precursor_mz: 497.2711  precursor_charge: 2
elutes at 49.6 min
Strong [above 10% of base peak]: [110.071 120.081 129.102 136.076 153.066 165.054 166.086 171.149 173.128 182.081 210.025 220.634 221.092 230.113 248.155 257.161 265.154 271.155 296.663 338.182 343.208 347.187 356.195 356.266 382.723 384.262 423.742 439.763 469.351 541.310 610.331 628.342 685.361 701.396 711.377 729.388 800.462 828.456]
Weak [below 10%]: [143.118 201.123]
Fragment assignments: 166.086 y1, 265.154 y2, 343.208 b3, 220.634 b4 2+, 541.310 b5, 271.155 b5 2+, 628.342 b6, 729.388 b7, 828.456 b8, 610.331 b6-H2O, 711.377 b7-H2O, 356.195 b7-H2O 2+, 701.396 a7, 800.462 a8, 173.128 TV-CO internal, 201.123 TV internal, 120.081 F immonium
Sequence: RSVPTSTVF
Confidence in the match: 0.99
Mods: none
Monoisotopic mass: 992.5291 Da
Measured neutral mass: 992.528 Da
Order taken from the database: R1-V3

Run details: Taxonomy: Homo sapiens. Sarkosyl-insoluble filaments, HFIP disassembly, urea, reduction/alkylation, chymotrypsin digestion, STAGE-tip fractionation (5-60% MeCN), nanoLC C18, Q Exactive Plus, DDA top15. Sample details: material: prefrontal cortex, sarkosyl-insoluble filament extract; clinical group: FTLD-TDP type C; extract: sarkosyl-insoluble, chymotrypsin digest; fraction: 3. Proteins were subjected to digestion with chymotrypsin. These are HCD spectra acquired on Q Exactive Plus.